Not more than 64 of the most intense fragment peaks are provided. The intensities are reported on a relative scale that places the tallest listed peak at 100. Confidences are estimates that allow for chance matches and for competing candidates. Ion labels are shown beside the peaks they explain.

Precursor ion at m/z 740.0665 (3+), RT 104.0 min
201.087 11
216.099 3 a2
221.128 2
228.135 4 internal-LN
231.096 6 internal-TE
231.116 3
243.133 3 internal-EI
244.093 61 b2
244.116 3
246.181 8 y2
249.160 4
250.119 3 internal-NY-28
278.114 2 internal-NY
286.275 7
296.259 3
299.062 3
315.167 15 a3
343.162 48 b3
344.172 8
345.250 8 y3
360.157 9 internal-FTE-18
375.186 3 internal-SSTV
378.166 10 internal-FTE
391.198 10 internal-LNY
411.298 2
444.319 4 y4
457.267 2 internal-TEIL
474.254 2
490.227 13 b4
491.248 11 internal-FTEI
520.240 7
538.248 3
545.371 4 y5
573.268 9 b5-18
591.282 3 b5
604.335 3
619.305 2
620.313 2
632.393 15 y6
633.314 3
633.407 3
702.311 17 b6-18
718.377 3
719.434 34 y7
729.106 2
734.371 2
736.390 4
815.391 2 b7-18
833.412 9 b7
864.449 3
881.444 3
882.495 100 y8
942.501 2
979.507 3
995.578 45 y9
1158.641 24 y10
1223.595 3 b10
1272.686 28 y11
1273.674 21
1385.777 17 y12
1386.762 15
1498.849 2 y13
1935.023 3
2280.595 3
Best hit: [Carbamyl]-AEVFTEILNYIYSSTVVVK [90%]
Modified residues: carbamylation on the N-terminus; Elemental formula: C103H160N22O32; Mass error: +9.4 ppm; Explained intensity: 80%; Measured neutral mass: 2217.178 Da

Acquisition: Sampled organism(s): Homo sapiens. The sample: strain: U2OS; treatment: hydroxyurea; time: 2 h; extract: His10-SUMO-2 conjugate purification (denaturing). Digestion protease: trypsin. The fragmentation method was HCD.